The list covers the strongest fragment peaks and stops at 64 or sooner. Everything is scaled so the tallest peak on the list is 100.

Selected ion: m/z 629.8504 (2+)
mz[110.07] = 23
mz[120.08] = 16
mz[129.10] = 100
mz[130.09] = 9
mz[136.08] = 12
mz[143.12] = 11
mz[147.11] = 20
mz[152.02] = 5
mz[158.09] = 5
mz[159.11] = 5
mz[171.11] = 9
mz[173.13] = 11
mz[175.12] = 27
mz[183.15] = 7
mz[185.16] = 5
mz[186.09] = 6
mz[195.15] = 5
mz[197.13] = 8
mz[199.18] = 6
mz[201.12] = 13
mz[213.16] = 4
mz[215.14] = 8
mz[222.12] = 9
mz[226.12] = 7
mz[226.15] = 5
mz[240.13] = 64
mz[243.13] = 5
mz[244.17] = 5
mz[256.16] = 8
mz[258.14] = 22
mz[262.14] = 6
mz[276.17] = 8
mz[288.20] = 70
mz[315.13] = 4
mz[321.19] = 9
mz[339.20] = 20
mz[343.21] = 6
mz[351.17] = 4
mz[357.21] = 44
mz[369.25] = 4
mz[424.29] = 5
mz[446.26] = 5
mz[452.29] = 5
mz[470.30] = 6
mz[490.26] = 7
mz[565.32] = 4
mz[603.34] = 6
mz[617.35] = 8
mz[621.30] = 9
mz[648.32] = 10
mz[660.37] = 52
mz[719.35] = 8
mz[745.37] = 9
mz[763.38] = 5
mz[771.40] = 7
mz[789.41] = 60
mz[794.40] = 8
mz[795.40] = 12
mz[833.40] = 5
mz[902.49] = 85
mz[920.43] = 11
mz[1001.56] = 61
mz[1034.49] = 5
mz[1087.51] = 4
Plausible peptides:
1) EKVIEGISDLR | 0.99
Modifications: none; Mass error: -5.3 ppm; Explained intensity: 59%; Cleavages seen: 8 of 10; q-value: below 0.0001; Residues whose order the peaks leave open: E1-K2, S8-D9
Matched peaks: 902.49 y8+ | 288.20 y2+ | 240.13 b2-H2O+ | 1001.56 y9+ | 789.41 y7+ | 660.37 y6+ | 357.21 b3+ | 175.12 y1+ | 258.14 b2+ | 339.20 b3-H2O+ | 201.12 internal IS | 173.13 internal IS-CO | 143.12 internal GI-CO | 171.11 internal GI | 215.14 internal IE-CO | 490.26 y4+ | 771.40 y7-H2O+ | 603.34 y5+ | 452.29 b4-H2O+ | 243.13 internal IE | 158.09 y1-NH3+ | 185.16 internal VI-CO | 213.16 internal VI

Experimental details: Digestion enzyme: trypsin. Mass spectrometer Orbitrap Exploris 480, fragmentation HCD.